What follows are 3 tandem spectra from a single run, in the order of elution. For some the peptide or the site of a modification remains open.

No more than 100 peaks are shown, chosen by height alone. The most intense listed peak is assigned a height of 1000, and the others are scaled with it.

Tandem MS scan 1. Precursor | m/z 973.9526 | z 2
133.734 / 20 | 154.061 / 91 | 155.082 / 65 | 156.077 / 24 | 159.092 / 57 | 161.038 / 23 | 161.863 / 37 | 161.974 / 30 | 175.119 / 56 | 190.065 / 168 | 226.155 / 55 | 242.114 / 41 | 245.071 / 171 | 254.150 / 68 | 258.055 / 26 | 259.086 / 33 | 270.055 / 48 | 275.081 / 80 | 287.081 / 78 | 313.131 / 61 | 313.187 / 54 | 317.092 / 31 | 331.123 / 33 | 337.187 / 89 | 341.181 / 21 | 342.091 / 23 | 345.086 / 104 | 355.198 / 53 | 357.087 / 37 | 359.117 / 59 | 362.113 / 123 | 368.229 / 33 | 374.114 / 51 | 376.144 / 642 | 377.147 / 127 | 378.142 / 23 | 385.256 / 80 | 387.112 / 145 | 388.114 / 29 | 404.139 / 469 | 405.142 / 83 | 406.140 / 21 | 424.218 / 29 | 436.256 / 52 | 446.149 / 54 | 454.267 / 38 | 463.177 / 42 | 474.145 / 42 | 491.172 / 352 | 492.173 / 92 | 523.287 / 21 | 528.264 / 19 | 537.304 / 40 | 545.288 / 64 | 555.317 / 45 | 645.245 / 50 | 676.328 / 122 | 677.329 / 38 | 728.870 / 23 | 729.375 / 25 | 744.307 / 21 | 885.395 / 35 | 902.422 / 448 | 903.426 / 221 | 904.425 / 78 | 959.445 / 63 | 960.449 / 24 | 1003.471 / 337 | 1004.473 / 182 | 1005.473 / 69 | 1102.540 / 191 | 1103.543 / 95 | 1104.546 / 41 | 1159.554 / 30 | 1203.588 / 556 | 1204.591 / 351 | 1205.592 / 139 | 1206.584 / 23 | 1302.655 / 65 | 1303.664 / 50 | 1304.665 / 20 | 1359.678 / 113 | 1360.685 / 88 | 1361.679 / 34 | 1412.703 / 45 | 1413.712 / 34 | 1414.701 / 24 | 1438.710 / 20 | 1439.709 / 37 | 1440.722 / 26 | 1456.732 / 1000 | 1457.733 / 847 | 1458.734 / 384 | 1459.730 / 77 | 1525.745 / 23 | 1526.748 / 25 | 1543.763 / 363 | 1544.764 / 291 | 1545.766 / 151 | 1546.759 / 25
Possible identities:
1. [+57.0215]-C[+57.0215]WSPGVTVTPEMC[+57.0215]PIR, 60%
Labelled peaks: 175.12 y1 +R; 385.26 y3 +PI; 545.29 y4 +C[+57.0215]; 676.33 y5 +M; 902.42 y7 +PE; 1003.47 y8 +T; 1102.54 y9 +V; 1203.59 y10 +T; 1302.66 y11 +V; 1359.68 y12 +G; 1456.73 y13 +P; 728.87 y13 2+; 1543.76 y14 +S; 404.14 b2 +[+57.0215]-C[+57.0215]W; 491.17 b3 +S; 645.25 b5 +PG; 368.23 y3-NH3; 528.26 y4-NH3; 885.40 y7-NH3; 1438.71 y13-H2O; 1439.71 y13-NH3; 1525.75 y14-H2O; 1526.75 y14-NH3; 190.07 a1; 376.14 a2; 463.18 a3; 155.08 int(PG); 242.11 int(SPG); 254.15 int(PGV); 341.18 int(SPGV); 355.20 int(PGVT); 454.27 int(PGVTV); 555.32 int(PGVTVT); 159.09 imm. W; 377.15 a2 iso1; 405.14 b2 iso1; 492.17 b3 iso1; 677.33 y5 iso1; 729.38 y13 2+ iso1; 903.43 y7 iso1; 904.43 y7 iso2; 1004.47 y8 iso1; 1005.47 y8 iso2; 1103.54 y9 iso1; 1104.55 y9 iso2; 1204.59 y10 iso1; 1205.59 y10 iso2; 1303.66 y11 iso1; 1304.67 y11 iso2; 1360.69 y12 iso1; 1361.68 y12 iso2; 1440.72 y13-NH3 iso1; 1457.73 y13 iso1; 1458.73 y13 iso2; 1459.73 y13 iso3; 1544.76 y14 iso1; 1545.77 y14 iso2; 1546.76 y14 iso3

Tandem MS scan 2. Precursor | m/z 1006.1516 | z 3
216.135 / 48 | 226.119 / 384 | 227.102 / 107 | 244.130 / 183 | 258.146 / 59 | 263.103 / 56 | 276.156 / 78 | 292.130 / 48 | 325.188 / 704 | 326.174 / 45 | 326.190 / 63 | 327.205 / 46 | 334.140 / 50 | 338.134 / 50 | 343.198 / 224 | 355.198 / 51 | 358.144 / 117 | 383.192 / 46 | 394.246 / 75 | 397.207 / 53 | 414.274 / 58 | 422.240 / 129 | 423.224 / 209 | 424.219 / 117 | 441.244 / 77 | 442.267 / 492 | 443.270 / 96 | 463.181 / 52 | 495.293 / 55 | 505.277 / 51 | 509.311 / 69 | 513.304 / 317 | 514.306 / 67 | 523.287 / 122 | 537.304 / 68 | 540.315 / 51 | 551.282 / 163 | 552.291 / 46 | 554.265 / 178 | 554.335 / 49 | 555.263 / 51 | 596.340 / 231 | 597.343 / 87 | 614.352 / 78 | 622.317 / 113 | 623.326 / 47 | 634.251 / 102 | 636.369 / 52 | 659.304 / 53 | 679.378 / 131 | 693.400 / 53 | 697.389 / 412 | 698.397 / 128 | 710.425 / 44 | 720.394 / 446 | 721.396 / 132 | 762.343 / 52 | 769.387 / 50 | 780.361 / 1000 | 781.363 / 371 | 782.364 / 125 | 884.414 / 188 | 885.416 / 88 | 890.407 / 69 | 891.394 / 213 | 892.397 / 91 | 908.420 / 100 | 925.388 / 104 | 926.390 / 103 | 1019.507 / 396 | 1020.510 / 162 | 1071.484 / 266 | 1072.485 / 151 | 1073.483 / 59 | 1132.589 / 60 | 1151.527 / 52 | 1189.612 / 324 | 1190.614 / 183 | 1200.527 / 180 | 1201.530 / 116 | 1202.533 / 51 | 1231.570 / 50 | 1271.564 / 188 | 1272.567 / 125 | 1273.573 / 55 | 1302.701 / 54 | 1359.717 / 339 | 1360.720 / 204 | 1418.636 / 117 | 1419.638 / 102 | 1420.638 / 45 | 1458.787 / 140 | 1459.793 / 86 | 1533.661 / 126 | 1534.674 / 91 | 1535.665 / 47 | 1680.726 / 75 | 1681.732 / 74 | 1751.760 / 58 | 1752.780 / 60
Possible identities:
1. [+57.0215]-VSVVATTPAGPVEAFDFAEYQPEMFEK, 75%
Labelled peaks: 276.16 y2 +EK; 423.22 y3 +F; 554.27 y4 +M; 780.36 y6 +PE; 908.42 y7 +Q; 1071.48 y8 +Y; 1200.53 y9 +E; 1271.56 y10 +A; 1418.64 y11 +F; 1533.66 y12 +D; 1680.73 y13 +F; 1751.76 y14 +A; 1151.53 y20 2+; 244.13 b2 +[+57.0215]-VS; 343.20 b3 +V; 442.27 b4 +V; 513.30 b5 +A; 614.35 b6 +T; 258.15 y2-H2O; 762.34 y6-H2O; 890.41 y7-H2O; 891.39 y7-NH3; 226.12 b2-H2O; 325.19 b3-H2O; 495.29 b5-H2O; 596.34 b6-H2O; 697.39 b7-H2O; 216.14 a2; 414.27 a4; 227.10 int(PE); 263.10 int(FD); 292.13 int(YQ); 326.17 int(PVE); 334.14 int(AFD); 358.14 int(PEM); 383.19 int(GPVE); 397.21 int(PVEA); 422.24 int(PAGPV); 463.18 int(EAFD); 551.28 int(PAGPVE); 634.25 int(PEMFE); 659.30 int(PVEAFD); 326.19 b3-H2O iso1; 443.27 b4 iso1; 514.31 b5 iso1; 597.34 b6-H2O iso1; 698.40 b7-H2O iso1; 781.36 y6 iso1; 782.36 y6 iso2; 892.40 y7-NH3 iso1; 1072.49 y8 iso1; 1073.48 y8 iso2; 1201.53 y9 iso1; 1202.53 y9 iso2; 1272.57 y10 iso1; 1273.57 y10 iso2; 1419.64 y11 iso1; 1420.64 y11 iso2; 1534.67 y12 iso1; 1535.67 y12 iso2; 1681.73 y13 iso1

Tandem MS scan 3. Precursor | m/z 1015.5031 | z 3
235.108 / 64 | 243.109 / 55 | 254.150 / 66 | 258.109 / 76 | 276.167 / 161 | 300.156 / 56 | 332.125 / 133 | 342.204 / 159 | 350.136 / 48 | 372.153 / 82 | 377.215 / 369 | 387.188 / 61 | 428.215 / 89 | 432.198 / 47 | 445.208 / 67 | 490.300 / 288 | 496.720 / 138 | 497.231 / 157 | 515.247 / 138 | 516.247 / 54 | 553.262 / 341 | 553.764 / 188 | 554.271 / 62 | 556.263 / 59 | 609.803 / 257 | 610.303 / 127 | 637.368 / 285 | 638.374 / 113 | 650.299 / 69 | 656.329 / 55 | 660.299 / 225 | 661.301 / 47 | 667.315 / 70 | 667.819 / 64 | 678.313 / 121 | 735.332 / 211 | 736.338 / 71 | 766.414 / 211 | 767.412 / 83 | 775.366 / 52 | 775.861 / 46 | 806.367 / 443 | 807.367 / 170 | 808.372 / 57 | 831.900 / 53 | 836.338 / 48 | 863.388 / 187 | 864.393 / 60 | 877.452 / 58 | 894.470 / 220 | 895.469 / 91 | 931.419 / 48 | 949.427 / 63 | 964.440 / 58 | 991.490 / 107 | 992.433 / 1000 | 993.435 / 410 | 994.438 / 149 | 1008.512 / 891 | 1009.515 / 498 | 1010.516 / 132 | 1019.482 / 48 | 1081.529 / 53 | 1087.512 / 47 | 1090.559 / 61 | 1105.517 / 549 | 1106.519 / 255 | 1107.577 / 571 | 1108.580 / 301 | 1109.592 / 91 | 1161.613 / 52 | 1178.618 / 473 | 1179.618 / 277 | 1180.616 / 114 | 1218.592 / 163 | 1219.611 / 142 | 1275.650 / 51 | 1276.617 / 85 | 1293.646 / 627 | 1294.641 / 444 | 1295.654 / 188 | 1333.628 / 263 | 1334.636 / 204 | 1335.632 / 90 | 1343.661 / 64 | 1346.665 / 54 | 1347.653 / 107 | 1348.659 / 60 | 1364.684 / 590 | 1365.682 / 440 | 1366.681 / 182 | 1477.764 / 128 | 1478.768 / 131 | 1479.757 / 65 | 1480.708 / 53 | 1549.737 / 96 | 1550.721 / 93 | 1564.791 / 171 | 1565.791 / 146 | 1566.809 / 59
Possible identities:
1. [+57.0215]-VPSSSYGAGELLDFSLADAVNQEFLTTR, 65%
Labelled peaks: 276.17 y2 +TR; 377.22 y3 +T; 490.30 y4 +L; 637.37 y5 +F; 766.41 y6 +E; 894.47 y7 +Q; 1008.51 y8 +N; 1107.58 y9 +V; 1178.62 y10 +A; 1293.65 y11 +D; 1364.68 y12 +A; 1477.76 y13 +L; 1564.79 y14 +S; 254.15 b2 +[+57.0215]-VP; 428.22 b4 +SS; 515.25 b5 +S; 678.31 b6 +Y; 735.33 b7 +G; 806.37 b8 +A; 863.39 b9 +G; 992.43 b10 +E; 1105.52 b11 +L; 1218.59 b12 +L; 1333.63 b13 +D; 1480.71 b14 +F; 991.49 y8-NH3; 1090.56 y9-NH3; 1276.62 y11-NH3; 1346.67 y12-H2O; 1347.65 y12-NH3; 1343.66 y25-H2O 2+; 497.23 b5-H2O; 660.30 b6-H2O; 1087.51 b11-H2O; 964.44 a10; 235.11 int(FS); 243.11 int(NQ); 258.11 int(QE); 300.16 int(GEL); 332.13 int(DFS-H2O); 342.20 int(LLD); 350.14 int(DFS); 372.15 int(NQE); 387.19 int(SLAD); 516.25 b5 iso1; 638.37 y5 iso1; 661.30 b6-H2O iso1; 736.34 b7 iso1; 767.41 y6 iso1; 807.37 b8 iso1; 808.37 b8 iso2; 864.39 b9 iso1; 895.47 y7 iso1; 993.44 b10 iso1; 994.44 b10 iso2; 1009.52 y8 iso1; 1010.52 y8 iso2; 1106.52 b11 iso1; 1108.58 y9 iso1; 1109.59 y9 iso2; 1179.62 y10 iso1; 1180.62 y10 iso2; 1294.64 y11 iso1; 1295.65 y11 iso2; 1334.64 b13 iso1; 1335.63 b13 iso2; 1348.66 y12-NH3 iso1; 1365.68 y12 iso1; 1366.68 y12 iso2; 1478.77 y13 iso1; 1565.79 y14 iso1

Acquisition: Derived from Sus scrofa domesticus. Proteolysis was carried out with trypsin. Run on Q Exactive HF, fragmented with HCD.